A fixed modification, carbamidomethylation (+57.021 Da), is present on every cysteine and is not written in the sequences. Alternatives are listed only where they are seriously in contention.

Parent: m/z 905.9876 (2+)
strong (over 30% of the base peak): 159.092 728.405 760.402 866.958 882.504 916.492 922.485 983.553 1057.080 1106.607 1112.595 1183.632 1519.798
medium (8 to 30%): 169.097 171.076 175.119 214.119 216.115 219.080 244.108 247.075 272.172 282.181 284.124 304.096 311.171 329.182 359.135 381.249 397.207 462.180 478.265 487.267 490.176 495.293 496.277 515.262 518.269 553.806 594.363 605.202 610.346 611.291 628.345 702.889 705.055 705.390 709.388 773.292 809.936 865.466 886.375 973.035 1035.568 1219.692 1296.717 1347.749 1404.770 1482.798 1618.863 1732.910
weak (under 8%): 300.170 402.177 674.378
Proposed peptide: LSQWLAETPPELLASR - 90%
Modified residues: none
Monoisotopic mass: 1809.9625 Da
Explained intensity: 29%
Bonds covered: 7 of 15
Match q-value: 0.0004
Neutral mass: 1809.961 Da
Order not fixed by the main ion series: L1-Q3, P9-S15
Explained peaks:
175.119,y1
882.504,y8
983.553,y9
1112.595,y10
1183.632,y11
1296.717,y12
1482.798,y13
329.182,b3
515.262,b4
628.345,b5
311.171,b3-H2O
487.267,a4
402.177,SQW internal
159.092,Imm-W

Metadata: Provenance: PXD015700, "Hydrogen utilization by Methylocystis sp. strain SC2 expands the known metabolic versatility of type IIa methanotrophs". The analysed material came from Methylocystis hydrogenophila. Sample details: strain: SC2; material: cells. Protease for the digest: trypsin. The spectra were recorded on Q Exactive.